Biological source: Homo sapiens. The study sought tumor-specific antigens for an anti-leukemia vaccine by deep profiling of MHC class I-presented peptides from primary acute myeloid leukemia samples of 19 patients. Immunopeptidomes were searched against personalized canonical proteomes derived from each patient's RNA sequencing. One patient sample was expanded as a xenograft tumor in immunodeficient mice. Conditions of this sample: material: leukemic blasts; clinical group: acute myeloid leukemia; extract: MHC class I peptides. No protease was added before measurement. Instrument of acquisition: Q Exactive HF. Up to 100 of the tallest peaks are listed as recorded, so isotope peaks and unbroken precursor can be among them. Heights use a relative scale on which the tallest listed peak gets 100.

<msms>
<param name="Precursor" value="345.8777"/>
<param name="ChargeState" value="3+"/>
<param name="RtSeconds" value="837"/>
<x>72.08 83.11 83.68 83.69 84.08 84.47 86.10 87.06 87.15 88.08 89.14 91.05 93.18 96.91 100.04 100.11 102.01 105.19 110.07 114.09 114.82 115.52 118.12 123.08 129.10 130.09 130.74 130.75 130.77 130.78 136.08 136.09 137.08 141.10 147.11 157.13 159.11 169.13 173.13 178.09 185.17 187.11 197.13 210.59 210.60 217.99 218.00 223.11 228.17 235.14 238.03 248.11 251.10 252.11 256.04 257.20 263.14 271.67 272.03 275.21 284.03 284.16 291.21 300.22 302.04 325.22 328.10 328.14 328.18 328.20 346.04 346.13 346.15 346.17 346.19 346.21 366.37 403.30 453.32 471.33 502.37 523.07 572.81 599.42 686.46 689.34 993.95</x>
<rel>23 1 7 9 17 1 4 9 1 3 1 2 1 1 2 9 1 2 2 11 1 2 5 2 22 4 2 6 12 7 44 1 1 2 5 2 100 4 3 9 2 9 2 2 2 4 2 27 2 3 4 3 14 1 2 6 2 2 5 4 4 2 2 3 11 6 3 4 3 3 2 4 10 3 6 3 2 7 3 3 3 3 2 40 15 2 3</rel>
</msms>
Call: SVYSPVKKK
Probability correct: 99%
PTMs: none; Elemental formula: C48H82N12O13; Calculated mass: 1034.6124 Da; Precursor error: -1.1 ppm; Backbone bonds with an ion: 7 of 8; From protein: Nucleoporin NUP42 (NUP42, O15504); Organism: Homo sapiens; Observed mass: 1034.611 Da
Explained peaks:
159.11: a2
136.08: imm(Y)
599.42: y5
223.11: internal-YS-CO
72.08: imm(V)
129.10: y1-H2O
84.08: imm(K-NH3)
686.46: y6
251.10: internal-YS
187.11: b2
403.30: y3
325.22: internal-PVK
257.20: y2-H2O
147.11: y1
169.13: internal-PV-CO
275.21: y2
130.09: y1-NH3
300.22: y5^2
235.14: internal-VY-CO
502.37: y4
453.32: internal-PVKK
197.13: internal-PV
284.16: internal-SPV
263.14: internal-VY
228.17: internal-VK
252.11: internal-YS 13C
137.08: imm(Y) 13C